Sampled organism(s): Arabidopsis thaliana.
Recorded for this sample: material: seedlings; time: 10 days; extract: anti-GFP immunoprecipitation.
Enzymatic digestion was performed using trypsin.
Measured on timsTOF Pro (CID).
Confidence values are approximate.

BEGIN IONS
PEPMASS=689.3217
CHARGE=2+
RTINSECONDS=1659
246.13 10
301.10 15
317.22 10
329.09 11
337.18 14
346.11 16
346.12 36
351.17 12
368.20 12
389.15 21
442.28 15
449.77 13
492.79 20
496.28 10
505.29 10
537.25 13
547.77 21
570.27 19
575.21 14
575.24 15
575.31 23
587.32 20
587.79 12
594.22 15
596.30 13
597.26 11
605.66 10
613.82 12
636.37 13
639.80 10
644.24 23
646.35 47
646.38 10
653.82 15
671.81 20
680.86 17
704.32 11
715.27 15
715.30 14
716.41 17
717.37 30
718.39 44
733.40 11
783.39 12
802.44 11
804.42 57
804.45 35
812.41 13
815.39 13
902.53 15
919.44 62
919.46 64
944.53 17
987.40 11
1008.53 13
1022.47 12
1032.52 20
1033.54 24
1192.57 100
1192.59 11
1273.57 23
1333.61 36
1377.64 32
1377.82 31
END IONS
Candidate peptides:
1. ANC[Carbamidomethyl]LDSAAEEVAK (99%)
Error: +3.4 ppm
Explained intensity: 37%
Bonds covered: 8 of 12
Order taken from the database: A1-N2, V11-K13
Ion assignments: y11 at 1192.57, y9 at 919.44, y8 at 804.42, y6 at 646.35, b3 at 346.12, precursor at 1377.64, y7 at 717.37, y5 at 575.31, b6-NH3 at 644.24, int. C[Carbamidomethyl]LD at 389.15, y10 at 1032.52, b7-NH3 at 715.27, y11-H2O^2 at 587.79, b3-NH3 at 329.09, y3 at 317.22